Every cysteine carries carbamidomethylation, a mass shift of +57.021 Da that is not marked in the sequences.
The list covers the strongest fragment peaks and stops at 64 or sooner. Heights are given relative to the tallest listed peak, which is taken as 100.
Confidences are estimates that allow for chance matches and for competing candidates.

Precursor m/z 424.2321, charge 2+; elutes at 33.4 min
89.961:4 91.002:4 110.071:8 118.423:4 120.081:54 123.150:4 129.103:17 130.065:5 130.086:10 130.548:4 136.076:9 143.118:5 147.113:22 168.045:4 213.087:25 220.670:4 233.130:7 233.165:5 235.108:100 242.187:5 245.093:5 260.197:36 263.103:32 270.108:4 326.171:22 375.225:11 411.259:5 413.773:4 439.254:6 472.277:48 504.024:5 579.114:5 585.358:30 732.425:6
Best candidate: DFIPVEK, 50%; alternatively DFLPVEK, 50%
Leucine and isoleucine cannot be told apart here.
Measured neutral mass: 846.450 Da
Interpreted peaks under the best match:
  120.081 immonium F
  129.103 y(1)-H2O
  130.086 y(1)-NH3
  147.113 y(1)
  235.108 a(2)
  245.093 b(2)-H2O
  263.103 b(2)
  326.171 internal-PVE
  375.225 y(3)
  439.254 internal-IPVE
  472.277 y(4)
  585.358 y(5)
  732.425 y(6)

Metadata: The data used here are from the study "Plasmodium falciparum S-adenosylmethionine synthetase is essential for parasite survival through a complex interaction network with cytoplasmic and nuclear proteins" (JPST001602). The sample: organism: Plasmodium falciparum; strain: NF54; extract: streptavidin pull-down of biotinylated proteins; method: nanoLC-MS/MS Orbitrap Exploris 480 DDA positive mode. Digestion protease: trypsin. Fragmentation method: HCD.